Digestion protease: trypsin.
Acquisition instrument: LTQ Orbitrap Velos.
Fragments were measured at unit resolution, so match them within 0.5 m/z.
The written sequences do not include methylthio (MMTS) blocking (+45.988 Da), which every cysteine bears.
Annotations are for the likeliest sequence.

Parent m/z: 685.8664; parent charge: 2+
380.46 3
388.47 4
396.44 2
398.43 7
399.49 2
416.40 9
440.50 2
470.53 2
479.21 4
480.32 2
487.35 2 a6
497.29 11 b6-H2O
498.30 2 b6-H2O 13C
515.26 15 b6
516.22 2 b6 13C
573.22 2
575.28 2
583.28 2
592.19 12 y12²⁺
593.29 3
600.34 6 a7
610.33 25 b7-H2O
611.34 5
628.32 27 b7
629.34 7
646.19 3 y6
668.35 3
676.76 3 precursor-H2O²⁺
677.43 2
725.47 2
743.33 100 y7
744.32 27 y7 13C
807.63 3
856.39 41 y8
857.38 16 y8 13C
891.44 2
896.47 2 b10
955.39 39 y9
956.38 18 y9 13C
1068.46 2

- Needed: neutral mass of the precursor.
  1369.718 Da, which is the difference m/z − 1.00728 multiplied by 2.

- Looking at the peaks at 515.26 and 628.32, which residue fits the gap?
  A difference of 113.06 is observed; it matches leucine or isoleucine (L/I), residue mass 113.08.

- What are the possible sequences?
  TSGGIVLPGNAQEK
Match confidence: confident, 99%

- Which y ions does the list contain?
  y6, y7, y8, y9 and y12.